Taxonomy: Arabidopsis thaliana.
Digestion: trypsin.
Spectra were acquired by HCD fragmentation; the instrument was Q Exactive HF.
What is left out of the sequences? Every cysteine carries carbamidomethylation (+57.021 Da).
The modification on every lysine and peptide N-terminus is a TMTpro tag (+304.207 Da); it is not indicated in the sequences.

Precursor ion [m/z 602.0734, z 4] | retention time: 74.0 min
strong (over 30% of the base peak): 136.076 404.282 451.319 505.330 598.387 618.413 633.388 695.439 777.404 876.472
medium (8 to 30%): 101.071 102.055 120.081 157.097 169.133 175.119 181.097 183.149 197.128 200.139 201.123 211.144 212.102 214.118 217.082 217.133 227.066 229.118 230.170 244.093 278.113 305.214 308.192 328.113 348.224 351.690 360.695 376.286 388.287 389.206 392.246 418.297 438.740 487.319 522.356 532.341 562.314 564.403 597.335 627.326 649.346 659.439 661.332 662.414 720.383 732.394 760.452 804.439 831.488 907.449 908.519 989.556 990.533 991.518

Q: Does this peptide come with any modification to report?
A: No modification to report.

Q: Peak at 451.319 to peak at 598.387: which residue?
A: It works out to 147.068, which fits phenylalanine (F) (residue mass 147.068).

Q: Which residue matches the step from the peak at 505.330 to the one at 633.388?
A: For a gap of 128.058, the match is glutamine (Q), with residue mass 128.059.

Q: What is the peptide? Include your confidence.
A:
1. VTQQDLEDTYNVPFK, probability 0.90

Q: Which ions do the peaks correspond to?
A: imm(Q) = 101.07 | imm(E) = 102.06 | imm(F) = 120.08 | imm(Y) = 136.08 | VP-28 internal = 169.13 | VP internal = 197.13 | DL-28 internal = 201.12 | NV internal = 214.12 | DT internal = 217.08 | DL internal = 229.12 | QD internal = 244.09 | YN internal = 278.11 | cleaved tag = 305.21 | y3^2 = 348.22 | a1 = 376.29 | b1 = 404.28 | y1 = 451.32 | b2-18 = 487.32 | b2 = 505.33 | y2 = 598.39 | b3 = 633.39 | y3 = 695.44 | b5 = 876.47 | b6 = 989.56

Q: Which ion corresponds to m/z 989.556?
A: m/z 989.556 is b6: the first 6 residues (VTQQDL), charge 1+.

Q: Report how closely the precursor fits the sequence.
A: Expected m/z 602.0766; deviation -5.2 ppm.

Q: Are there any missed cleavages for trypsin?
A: No site was missed.